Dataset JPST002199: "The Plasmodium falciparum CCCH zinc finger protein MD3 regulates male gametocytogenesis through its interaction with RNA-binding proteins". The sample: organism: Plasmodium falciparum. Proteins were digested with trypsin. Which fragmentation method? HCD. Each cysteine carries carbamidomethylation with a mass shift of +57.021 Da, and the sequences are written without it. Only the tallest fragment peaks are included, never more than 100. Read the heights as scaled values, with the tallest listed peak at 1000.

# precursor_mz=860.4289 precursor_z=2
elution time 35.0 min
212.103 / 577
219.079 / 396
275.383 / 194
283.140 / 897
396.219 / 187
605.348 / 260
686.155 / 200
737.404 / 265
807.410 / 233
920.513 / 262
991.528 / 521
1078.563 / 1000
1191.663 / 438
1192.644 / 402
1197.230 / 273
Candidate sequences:
- DMPNALSALSDLHAHK | 90%
Theoretical neutral mass: 1718.8410 Da; Error: +1.3 ppm; Backbone bonds with an ion: 7 of 15; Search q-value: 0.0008; Precursor neutral mass: 1718.843 Da; Specificity: one end was not made by the enzyme; Stretches of unproven order: D1-M2, P3-A5, S10-D11, L12-K16
Interpreted peaks: y5 = 605.35, y7 = 807.41, y8 = 920.51, y9 = 991.53, y10 = 1078.56, y11 = 1191.66, y14²⁺ = 737.40, a2 = 219.08, int PN = 212.10, int PNA = 283.14